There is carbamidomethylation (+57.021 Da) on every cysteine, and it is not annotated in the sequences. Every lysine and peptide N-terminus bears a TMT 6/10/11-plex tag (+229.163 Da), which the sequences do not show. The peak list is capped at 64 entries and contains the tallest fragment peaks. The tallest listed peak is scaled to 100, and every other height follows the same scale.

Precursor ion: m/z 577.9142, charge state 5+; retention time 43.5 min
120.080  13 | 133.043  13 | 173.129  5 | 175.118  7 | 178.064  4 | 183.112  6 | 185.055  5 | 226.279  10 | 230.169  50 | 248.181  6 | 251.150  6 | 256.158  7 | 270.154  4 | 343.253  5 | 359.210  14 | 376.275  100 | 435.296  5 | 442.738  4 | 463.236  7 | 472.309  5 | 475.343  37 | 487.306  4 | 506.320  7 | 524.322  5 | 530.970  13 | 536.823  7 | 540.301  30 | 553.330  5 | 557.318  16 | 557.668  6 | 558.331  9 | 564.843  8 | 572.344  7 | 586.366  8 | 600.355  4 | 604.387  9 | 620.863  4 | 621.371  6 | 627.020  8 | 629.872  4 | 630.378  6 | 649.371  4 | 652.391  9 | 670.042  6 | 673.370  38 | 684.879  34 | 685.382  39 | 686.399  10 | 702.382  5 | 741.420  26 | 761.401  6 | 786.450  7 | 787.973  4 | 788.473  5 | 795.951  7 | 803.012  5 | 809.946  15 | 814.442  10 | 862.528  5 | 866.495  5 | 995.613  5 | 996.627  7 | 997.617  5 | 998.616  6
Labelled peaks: 376.275 y1+ +K, 475.343 y2+ +V, 604.387 y3+ +E, 359.210 b1+ +E, 557.318 b3+ +PT, 685.382 b4+ +Q, 684.879 b8++, 741.420 b9++ +L, 809.946 b10++ +H, 540.301 b10+++, 866.495 b11++ +L, 627.020 b12+++ +F, 761.401 b15+++ +QCD, 586.366 y3-H2O+, 702.382 y4-NH3+, 251.150 int LH, 472.309 int NK, 120.080 immonium F, 133.043 immonium C(cam), 230.169 whole tag
Ranked matches: {"EPTQNKPDLHLFQCDEVK": "99%"}
Modified residues: only the fixed ones; Molecular formula: C119[13C]12H208N29[15N]3O38S; Mass error: -0.5 ppm; Backbone bonds with an ion: 11 of 17; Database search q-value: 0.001; Species: Homo sapiens; Neutral mass: 2884.535 Da; Stretches of unproven order: P2-T3, N5-D8, Q13-D15

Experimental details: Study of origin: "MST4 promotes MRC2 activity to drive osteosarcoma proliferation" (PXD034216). Species: Homo sapiens. Recorded for this sample: strain: SaOS-2; material: osteosarcoma cells; tmt mix: MST4 overexpression and empty vector control, three replicates each. Peptides were generated by digestion with trypsin. Acquired on Orbitrap Fusion with HCD.